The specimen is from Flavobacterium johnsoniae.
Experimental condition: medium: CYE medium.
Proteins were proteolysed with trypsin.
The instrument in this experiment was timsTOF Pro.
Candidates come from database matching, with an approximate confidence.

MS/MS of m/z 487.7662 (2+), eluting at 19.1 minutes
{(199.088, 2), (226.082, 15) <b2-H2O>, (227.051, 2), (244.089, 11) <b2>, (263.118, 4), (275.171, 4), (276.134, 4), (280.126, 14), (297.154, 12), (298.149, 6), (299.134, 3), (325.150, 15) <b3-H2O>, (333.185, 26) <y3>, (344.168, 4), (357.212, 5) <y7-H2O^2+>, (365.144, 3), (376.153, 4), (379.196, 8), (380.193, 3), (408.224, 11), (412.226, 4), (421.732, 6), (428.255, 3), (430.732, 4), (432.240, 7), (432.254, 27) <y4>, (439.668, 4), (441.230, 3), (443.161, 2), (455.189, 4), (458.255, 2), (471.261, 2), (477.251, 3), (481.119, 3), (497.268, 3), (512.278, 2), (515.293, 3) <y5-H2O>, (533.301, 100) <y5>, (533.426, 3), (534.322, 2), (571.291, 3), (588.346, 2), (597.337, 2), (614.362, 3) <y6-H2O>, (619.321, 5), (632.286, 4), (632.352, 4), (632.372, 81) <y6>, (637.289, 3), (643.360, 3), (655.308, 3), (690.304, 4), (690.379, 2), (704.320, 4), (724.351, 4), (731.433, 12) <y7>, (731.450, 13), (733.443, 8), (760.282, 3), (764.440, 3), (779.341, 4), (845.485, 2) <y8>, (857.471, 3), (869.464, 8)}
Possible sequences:
1. ENVVTVGTR (0.99)
Molecular formula: C40H71N13O15
Observed mass: 973.518 Da